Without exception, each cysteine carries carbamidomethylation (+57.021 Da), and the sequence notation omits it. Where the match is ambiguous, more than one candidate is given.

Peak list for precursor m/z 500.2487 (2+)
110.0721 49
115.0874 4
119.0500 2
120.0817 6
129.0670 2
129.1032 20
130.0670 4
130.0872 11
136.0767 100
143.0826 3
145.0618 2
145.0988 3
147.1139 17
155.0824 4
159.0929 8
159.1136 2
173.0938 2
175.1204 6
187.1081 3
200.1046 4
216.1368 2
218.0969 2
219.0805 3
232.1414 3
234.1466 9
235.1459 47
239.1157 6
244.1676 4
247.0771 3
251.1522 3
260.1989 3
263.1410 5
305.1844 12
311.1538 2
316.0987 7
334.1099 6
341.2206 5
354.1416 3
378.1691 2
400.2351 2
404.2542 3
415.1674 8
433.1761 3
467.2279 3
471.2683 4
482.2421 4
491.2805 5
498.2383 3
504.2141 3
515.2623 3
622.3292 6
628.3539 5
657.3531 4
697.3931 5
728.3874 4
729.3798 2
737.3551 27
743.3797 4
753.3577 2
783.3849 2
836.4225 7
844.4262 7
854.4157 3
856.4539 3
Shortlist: {"YVDMSVASK": "99%"}
Theoretical neutral mass: 998.4743 Da
Precursor error: +8.6 ppm
Matched intensity: 59%
Cleavages seen: 7 of 8
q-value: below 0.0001
Source protein: Oligomycin sensitivity conferral protein (733114, Q1HPX3)
Protein positions: 189-197
Annotation:
- y1-H2O+, 129.1032
- y1-NH3+, 130.0872
- imm(Y), 136.0767
- y1+, 147.1139
- internal SV-CO, 159.1136
- internal SV, 187.1081
- y2-H2O+, 216.1368
- internal MS, 219.0805
- y2+, 234.1466
- a2+, 235.1459
- internal DM, 247.0771
- b2+, 263.1410
- y3+, 305.1844
- internal DMS-H2O, 316.0987
- internal DMS, 334.1099
- b3+, 378.1691
- y4+, 404.2542
- internal VDMS, 433.1761
- y6+, 622.3292
- y7+, 737.3551
- y8+, 836.4225

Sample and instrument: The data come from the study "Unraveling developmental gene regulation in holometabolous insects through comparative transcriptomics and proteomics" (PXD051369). The specimen is from Bombyx mori. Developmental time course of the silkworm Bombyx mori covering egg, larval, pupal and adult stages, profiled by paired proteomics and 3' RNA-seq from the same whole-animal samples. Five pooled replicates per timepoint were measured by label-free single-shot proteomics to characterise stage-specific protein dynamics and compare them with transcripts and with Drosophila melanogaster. Experimental condition: material: whole animal; time: egg, freshly laid (white); stage: egg. Enzyme: trypsin. Instrument and fragmentation method: Orbitrap Exploris 480, HCD.